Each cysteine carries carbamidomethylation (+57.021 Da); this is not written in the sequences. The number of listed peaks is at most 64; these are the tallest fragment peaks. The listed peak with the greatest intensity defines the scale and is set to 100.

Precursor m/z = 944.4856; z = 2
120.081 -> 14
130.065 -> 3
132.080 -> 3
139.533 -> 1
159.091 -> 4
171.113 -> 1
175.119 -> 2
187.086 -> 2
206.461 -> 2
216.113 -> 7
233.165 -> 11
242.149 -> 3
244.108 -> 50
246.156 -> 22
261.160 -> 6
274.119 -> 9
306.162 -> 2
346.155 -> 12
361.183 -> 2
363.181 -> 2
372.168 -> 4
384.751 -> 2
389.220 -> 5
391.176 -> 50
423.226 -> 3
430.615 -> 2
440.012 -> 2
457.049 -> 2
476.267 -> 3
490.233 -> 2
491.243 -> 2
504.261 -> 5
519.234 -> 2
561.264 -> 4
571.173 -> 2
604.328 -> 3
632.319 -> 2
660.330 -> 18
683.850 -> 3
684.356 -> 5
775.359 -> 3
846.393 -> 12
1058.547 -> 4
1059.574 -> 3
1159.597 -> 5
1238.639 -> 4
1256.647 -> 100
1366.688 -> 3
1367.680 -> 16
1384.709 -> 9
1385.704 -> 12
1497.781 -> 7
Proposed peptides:
1. GWFIQPTIVADVAEDAR: 99%
Modifications: none
Monoisotopic mass: 1886.9527 Da
Precursor error: +2.1 ppm
Backbone bonds with an ion: 13 of 16
Precursor neutral mass: 1886.957 Da
Residues the ladder does not order: G1-W2, I8-V9, A13-E14
Fragment annotation: y1 175.119, y2 246.156, y3 361.183, y5 561.264, y6 660.330, y7 775.359, y8 846.393, y10 1058.547, y11 1159.597, y12 1256.647, y13 1384.709, y14 1497.781, b2 244.108, b3 391.176, b4 504.261, b5 632.319, y12-H2O 1238.639, y13-H2O 1366.688, y13-NH3 1367.680, y13-H2O(2+) 683.850, a2 216.113, a3 363.181, a4 476.267, a5 604.328, VA internal 171.113, FI-CO internal 233.165, IQ internal 242.149, FI internal 261.160, FIQ internal 389.220, imm(F) 120.081, imm(W) 159.091, y13 iso1 1385.704

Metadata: The proteins underwent trypsin digestion. Mass spectrometer: Q Exactive HF. Fragmentation method: HCD.